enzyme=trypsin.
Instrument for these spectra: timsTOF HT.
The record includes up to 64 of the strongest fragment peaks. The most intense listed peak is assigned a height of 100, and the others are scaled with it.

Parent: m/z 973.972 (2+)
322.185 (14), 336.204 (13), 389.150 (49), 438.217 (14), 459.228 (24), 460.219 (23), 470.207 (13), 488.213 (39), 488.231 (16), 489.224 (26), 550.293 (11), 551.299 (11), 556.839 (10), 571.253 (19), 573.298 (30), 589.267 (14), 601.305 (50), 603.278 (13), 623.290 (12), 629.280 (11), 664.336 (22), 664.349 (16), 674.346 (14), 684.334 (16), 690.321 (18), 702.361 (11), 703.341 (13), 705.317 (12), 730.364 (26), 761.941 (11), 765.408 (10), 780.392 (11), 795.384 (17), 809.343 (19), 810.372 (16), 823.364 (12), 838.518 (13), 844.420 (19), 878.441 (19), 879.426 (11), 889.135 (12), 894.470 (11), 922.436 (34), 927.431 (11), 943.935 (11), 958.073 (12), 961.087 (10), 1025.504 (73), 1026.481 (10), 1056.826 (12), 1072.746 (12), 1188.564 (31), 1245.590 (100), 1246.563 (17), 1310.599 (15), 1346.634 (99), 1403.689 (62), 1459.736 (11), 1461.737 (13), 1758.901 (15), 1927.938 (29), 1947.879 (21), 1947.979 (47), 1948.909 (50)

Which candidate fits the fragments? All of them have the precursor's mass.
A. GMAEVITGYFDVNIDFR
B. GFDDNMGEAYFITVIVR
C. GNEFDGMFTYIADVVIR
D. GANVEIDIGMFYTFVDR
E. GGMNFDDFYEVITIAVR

A, sequence GMAEVITGYFDVNIDFR. Tally of matched b and y ions: 18 for A, 0 for B, 1 for C, 1 for D and 0 for E.

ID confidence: 0.99
Ion assignments:
m/z 322.185: y(2)
m/z 389.150: b(4)
m/z 460.219: a(5)
m/z 470.207: b(5)-H2O
m/z 488.213: b(5)
m/z 550.293: y(4)
m/z 601.305: b(6)
m/z 623.290: y(10)++
m/z 664.336: y(5)
m/z 684.334: b(7)-H2O
m/z 702.361: b(7)
m/z 730.364: y(12)++
m/z 844.420: y(14)++
m/z 878.441: y(7)
m/z 922.436: b(9)
m/z 1025.504: y(8)
m/z 1188.564: y(9)
m/z 1245.590: y(10)
m/z 1346.634: y(11)
m/z 1459.736: y(12)
m/z 1758.901: y(15)